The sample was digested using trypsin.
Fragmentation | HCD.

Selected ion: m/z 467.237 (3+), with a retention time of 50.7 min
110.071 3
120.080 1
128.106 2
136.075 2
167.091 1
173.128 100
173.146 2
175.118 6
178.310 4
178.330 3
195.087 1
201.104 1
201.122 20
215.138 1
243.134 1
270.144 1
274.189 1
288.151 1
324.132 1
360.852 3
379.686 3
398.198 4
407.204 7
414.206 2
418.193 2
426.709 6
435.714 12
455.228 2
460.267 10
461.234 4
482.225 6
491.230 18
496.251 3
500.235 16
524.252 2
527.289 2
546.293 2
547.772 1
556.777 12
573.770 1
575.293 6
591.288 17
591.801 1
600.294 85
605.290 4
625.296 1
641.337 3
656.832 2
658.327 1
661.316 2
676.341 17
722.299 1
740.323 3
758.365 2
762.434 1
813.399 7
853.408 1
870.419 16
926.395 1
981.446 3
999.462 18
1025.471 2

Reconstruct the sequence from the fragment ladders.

Neutral mass 1398.689 Da (precursor m/z 467.237, 3+).

y series, C-terminal residue first, counted from water plus a proton (19.018):
y1 175.118: +156.100 = R
y2 274.189: +99.071 = V
y3 460.267: +186.078 = W
y4 575.293: +115.026 = D
y5 676.341: +101.048 = T
y6 813.399: +137.058 = H
y7 870.419: +57.020 = G
y8 999.462: +129.043 = E
How far from the last y ion to MH+? 400.23 = residues not identified by this step

b series (read from the N-terminus; start 1.007, a proton):
b2 201.122: +200.115 = a gap that fits L/I + S, or T + V (order open)
b3 288.151: +87.029 = S

Joining the ladders at b 288.151 and y 999.462: 113.09 = L/I

Combined: (200.115 Da)SLEGHTDWVR. These steps give only the mass of each gap. L is written for L/I.

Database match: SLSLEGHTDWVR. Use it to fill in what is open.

SL accounts for the 200.115 gap (calc. 200.116).
Calculated mass 1398.689 Da; observed 1398.689 Da.

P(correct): 99%
Fragment ions: H immonium = 110.071 | int(GH-CO) = 167.091 | a2 = 173.128 | y1 = 175.118 | int(GH) = 195.087 | b2 = 201.122 | int(LE-CO) = 215.138 | int(LE) = 243.134 | b3-H2O = 270.144 | y2 = 274.189 | b3 = 288.151 | int(EGH) = 324.132 | y6-H2O++ = 398.198 | y6++ = 407.204 | y7-H2O++ = 426.709 | y7++ = 435.714 | y3 = 460.267 | prec-H2O+++ = 461.234 | y8-H2O++ = 491.230 | y8++ = 500.235 | y9-H2O++ = 547.772 | y9++ = 556.777 | y4 = 575.293 | y10-H2O++ = 591.288 | y10++ = 600.294 | y11++ = 656.832 | y5-H2O = 658.327 | y5 = 676.341 | y6 = 813.399 | y7 = 870.419 | y8-H2O = 981.446 | y8 = 999.462